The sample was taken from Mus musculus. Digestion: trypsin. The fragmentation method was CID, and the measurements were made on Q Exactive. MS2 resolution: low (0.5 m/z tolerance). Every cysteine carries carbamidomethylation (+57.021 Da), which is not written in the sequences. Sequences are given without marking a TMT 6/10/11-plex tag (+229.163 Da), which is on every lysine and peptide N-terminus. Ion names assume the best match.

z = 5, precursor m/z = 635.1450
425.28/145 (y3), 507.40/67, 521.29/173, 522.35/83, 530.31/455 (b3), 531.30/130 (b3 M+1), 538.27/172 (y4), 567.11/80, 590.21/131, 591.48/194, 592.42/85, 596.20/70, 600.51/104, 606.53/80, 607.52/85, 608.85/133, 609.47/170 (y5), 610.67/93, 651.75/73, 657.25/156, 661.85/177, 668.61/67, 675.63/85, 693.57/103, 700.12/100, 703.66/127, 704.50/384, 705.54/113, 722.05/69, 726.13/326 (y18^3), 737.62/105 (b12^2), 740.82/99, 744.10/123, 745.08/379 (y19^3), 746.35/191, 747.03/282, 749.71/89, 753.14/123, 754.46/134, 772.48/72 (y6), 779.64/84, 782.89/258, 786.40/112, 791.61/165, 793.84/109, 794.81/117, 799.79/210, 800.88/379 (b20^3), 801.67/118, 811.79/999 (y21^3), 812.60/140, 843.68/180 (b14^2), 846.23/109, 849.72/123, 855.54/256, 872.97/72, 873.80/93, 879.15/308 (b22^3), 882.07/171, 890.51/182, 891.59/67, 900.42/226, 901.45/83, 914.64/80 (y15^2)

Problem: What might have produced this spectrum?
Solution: DGQPLSLGPHIEIVHEGLDYYALHIR
Certainty: strong, 90%

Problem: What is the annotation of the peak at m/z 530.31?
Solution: What appears at m/z 530.31 is b3, namely the first 3 residues (DGQ), charge 1+.

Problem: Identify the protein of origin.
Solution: Titin (Ttn, A2ASS6), residues 33619 to 33644.